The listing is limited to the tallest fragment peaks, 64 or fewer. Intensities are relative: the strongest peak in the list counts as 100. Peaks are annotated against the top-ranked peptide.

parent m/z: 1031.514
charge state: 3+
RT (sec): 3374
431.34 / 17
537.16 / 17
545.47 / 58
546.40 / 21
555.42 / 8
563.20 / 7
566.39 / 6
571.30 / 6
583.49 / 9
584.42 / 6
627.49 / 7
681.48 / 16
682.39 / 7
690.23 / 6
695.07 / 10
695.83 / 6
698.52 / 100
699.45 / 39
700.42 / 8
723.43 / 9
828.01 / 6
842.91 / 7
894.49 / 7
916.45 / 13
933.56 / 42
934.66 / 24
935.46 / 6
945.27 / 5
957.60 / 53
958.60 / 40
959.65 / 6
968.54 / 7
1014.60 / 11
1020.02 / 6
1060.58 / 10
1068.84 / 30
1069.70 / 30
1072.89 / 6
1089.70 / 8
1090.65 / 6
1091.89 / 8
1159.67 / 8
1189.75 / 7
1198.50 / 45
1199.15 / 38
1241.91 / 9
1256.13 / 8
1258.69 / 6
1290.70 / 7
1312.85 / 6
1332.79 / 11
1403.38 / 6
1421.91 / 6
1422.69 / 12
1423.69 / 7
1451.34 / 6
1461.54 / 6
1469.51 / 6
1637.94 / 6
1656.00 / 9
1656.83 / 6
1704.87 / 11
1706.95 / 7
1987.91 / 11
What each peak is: 431.34 is y4; 545.47 is y9^2; 566.39 is b5-NH3; 583.49 is b5; 681.48 is b6-NH3; 682.39 is b6-NH3+i; 695.07 is y12^2; 698.52 is b6; 699.45 is b6+i; 723.43 is y6; 916.45 is y8-NH3; 933.56 is y8; 934.66 is y8+i; 945.27 is b18^2; 957.60 is b9; 958.60 is b9+i; 1068.84 is y19^2; 1089.70 is y9; 1090.65 is y9+i; 1159.67 is b11; 1198.50 is y22^2; 1290.70 is b12; 1421.91 is b13; 1704.87 is b16
Potential peptides:
#1 RITVIDSGDTTMMPGELADRPLYEAANR	0.90
Chemical formula: C130H214N38O45S2
Theoretical neutral mass: 3091.5067 Da
Intensity explained: 61%
Backbone bonds with an ion: 12 of 27
Taxon: Cutibacterium granulosum
Measured neutral mass: 3091.520 Da

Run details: Organism: Cutibacterium granulosum DSM 20700. Protein digestion was performed with trypsin. Mass spectrometer: Orbitrap Fusion Lumos. Fragmentation method: CID. The fragment scans are low resolution (about ±0.5 m/z).